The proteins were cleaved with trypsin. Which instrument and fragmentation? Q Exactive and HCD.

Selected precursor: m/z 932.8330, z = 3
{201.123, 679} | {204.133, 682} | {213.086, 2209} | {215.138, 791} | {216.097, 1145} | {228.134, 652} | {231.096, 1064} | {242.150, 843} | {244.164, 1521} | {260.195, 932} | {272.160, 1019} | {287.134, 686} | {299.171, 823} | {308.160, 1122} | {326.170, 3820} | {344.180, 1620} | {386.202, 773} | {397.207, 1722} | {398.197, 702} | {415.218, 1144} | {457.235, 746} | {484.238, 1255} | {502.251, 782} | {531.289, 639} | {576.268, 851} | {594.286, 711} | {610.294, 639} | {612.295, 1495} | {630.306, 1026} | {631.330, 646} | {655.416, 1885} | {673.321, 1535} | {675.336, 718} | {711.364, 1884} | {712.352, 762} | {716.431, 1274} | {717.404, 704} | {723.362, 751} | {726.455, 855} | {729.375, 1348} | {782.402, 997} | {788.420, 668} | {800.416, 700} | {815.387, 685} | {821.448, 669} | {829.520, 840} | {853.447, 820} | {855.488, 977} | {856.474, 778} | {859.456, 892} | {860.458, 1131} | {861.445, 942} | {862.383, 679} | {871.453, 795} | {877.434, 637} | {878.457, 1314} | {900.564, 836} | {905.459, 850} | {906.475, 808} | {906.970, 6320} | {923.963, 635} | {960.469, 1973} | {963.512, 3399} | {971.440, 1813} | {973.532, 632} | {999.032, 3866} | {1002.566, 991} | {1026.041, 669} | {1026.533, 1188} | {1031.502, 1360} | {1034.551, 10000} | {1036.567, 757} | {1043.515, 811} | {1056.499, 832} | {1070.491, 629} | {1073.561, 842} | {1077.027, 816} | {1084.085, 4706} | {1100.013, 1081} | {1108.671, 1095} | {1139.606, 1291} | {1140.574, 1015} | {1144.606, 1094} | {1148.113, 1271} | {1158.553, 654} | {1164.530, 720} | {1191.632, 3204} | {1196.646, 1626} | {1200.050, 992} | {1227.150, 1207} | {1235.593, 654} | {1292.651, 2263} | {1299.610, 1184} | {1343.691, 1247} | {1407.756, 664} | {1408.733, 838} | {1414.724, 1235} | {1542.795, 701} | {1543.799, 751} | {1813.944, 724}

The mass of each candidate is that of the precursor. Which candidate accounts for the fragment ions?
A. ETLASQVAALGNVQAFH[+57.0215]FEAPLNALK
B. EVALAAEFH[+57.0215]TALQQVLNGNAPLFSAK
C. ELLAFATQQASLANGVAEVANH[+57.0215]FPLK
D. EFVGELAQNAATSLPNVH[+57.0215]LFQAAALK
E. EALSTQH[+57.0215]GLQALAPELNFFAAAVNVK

A, namely ETLASQVAALGNVQAFH[+57.0215]FEAPLNALK. b and y ions with a match: 27 for A, 0 for B, 3 for C, 3 for D and 4 for E.

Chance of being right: 90%
Interpreted peaks: 260.195 = y2 +LK | 655.416 = y6 | 726.455 = y7 +A | 855.488 = y8 +E | 1002.566 = y9 +F | 1196.646 = y10 +H[+57.0215] | 1343.691 = y11 +F | 1414.724 = y12 +A | 1542.795 = y13 +Q | 821.448 = y14²⁺ +V | 878.457 = y15²⁺ +N | 906.970 = y16²⁺ +G | 963.512 = y17²⁺ +L | 999.032 = y18²⁺ +A | 1034.551 = y19²⁺ +A | 1084.085 = y20²⁺ +V | 1148.113 = y21²⁺ +Q | 1191.632 = y22²⁺ +S | 1227.150 = y23²⁺ +A | 231.096 = b2 +ET | 344.180 = b3 +L | 415.218 = b4 +A | 502.251 = b5 +S | 630.306 = b6 +Q | 729.375 = b7 +V | 800.416 = b8 +A | 871.453 = b9 +A | 1026.041 = y19-NH3²⁺ | 1139.606 = y21-NH3²⁺ | 213.086 = b2-H2O | 326.170 = b3-H2O | 397.207 = b4-H2O | 484.238 = b5-H2O | 612.295 = b6-H2O | 711.364 = b7-H2O | 712.352 = b7-NH3 | 782.402 = b8-H2O | 853.447 = b9-H2O | 215.138 = internal-TL | 216.097 = internal-SQ | 228.134 = internal-QV | 242.150 = internal-VAA | 272.160 = internal-LAS | 287.134 = internal-ASQ | 299.171 = internal-QVA | 386.202 = internal-ASQV | 1543.799 = y13+i